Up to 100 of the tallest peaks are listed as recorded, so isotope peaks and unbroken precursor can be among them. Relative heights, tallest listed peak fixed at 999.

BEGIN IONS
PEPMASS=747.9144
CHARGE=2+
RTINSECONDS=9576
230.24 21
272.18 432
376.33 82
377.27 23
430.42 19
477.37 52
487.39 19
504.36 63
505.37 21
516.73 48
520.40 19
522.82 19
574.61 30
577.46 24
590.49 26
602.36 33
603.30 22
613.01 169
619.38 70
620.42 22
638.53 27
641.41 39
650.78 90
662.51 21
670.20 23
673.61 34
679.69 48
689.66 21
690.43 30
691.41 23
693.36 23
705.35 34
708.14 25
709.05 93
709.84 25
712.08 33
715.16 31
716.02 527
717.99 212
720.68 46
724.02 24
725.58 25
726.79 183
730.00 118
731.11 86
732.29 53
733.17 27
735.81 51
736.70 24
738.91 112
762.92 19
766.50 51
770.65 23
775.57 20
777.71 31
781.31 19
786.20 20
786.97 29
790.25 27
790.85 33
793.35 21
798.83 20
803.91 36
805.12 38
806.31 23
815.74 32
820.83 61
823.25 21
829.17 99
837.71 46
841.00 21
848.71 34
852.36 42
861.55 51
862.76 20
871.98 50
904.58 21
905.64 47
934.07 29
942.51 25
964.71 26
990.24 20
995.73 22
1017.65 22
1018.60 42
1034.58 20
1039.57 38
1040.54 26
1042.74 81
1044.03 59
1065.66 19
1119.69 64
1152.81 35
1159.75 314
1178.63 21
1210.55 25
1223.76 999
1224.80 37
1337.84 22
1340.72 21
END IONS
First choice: (tmt)-SIFTGLM(ox)IDPR
Confidence in the match: 0.55
Competing matches: another sequence or form, probability 0.45
Peaks accounted for: 1223.76 = b9 | 272.18 = y2 | 738.91 = precursor-18^2 | 1224.80 = b9 isotope | 848.71 = b6 | 577.46 = b3 | 995.73 = b7 | 1178.63 = y10 | 430.42 = b2

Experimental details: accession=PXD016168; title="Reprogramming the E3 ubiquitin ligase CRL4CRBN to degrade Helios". Source species: Homo sapiens. Sample details: run type: fraction series; strain: Jurkat; material: cells; health: T-cell acute lymphoblastic leukemia cell line; time: 4 hours; tmt channels: vehicle (DMSO) x3, ALV1 1 µM, ALV2 1 µM; fraction: 19. The proteins had been digested by trypsin. Instrument: Orbitrap Fusion Lumos (fragmentation by CID). MS2 resolution: low (0.5 m/z tolerance).